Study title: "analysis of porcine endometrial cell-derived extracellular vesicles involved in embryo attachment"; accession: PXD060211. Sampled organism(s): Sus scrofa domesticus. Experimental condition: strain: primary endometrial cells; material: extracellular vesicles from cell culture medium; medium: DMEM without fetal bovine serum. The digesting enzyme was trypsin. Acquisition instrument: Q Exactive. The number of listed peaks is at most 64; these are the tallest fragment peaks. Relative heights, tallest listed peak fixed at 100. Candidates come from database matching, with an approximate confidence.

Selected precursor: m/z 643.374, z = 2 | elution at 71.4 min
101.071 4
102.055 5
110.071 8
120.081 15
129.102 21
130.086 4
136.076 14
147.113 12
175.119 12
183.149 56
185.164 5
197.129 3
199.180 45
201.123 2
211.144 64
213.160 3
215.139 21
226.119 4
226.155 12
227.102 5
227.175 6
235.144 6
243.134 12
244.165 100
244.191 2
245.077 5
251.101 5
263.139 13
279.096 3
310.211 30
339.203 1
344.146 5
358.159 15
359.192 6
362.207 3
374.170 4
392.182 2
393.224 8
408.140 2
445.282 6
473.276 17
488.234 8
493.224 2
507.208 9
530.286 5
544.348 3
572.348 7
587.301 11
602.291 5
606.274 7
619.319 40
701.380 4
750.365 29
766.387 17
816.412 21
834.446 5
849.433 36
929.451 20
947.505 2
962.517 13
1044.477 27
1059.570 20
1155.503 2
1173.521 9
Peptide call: LIPLVYVEDPK
Confidence: 0.99
Next best: none
Modified residues: none | Formula: C62H100N12O17 | Calculated monoisotopic mass: 1284.7329 Da | Matched intensity: 48% | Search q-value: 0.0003 | Precursor neutral mass: 1284.733 Da
Matched peaks: 102.055: immonium E; 129.102: y1-H2O; 130.086: y1-NH3; 136.076: immonium Y; 147.113: y1; 199.180: a2; 226.155: y2-H2O; 227.175: b2; 244.165: y2; 310.211: int PLV; 344.146: int VED; 359.192: y3; 362.207: int VYV; 374.170: int YVE-H2O; 392.182: int YVE; 473.276: int PLVY; 488.234: y4; 507.208: int YVED; 530.286: y9^2; 587.301: y5; 750.365: y6; 849.433: y7; 962.517: y8; 1059.570: y9
Further peaks fit a co-eluting peptide: IEDYFPEFAR, 2+, precursor 643.81. Ions: 175.119: y1; 243.134: b2; 358.159: b3; 393.224: y3; 619.319: y5; 766.387: y6; 929.451: y7; 1044.477: y8; 1173.521: y9